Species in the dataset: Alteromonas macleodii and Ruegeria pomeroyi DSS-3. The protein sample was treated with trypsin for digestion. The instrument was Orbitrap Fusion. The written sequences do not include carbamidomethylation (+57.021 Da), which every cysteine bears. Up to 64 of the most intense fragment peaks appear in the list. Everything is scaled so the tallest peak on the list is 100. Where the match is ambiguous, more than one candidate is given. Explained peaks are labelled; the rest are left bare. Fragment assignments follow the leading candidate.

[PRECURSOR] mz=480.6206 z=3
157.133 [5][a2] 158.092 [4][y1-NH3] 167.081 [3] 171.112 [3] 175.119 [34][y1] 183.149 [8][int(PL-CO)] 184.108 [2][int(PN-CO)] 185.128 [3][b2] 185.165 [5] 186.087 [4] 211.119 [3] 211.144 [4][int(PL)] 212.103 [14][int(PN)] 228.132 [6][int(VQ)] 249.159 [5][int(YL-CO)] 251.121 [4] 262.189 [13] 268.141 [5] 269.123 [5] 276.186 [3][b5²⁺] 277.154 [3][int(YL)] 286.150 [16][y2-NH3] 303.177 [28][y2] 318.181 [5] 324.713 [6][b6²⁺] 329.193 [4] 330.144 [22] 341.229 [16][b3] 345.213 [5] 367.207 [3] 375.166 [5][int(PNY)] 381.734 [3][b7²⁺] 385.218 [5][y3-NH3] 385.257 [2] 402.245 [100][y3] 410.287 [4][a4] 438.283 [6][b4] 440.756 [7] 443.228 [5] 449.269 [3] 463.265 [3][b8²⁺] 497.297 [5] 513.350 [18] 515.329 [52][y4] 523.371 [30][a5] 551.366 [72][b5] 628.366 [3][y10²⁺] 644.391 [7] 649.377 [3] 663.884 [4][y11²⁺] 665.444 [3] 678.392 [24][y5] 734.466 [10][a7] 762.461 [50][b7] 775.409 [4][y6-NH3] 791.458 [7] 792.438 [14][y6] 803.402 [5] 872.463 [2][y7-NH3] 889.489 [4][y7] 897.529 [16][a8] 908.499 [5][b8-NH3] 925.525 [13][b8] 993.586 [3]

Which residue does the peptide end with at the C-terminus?
R, that is, arginine.

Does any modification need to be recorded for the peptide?
No.

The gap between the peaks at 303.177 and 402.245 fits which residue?
Gap: 99.068 | Match: valine (V) | Residue mass: 99.068

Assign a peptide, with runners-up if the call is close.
{"LARPLPNYLVQR": "99%"}

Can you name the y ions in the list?
y1, y2, y3, y4, y5, y6, y7, y10 and y11.

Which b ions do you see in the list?
b2, b3, b4, b5, b6, b7 and b8.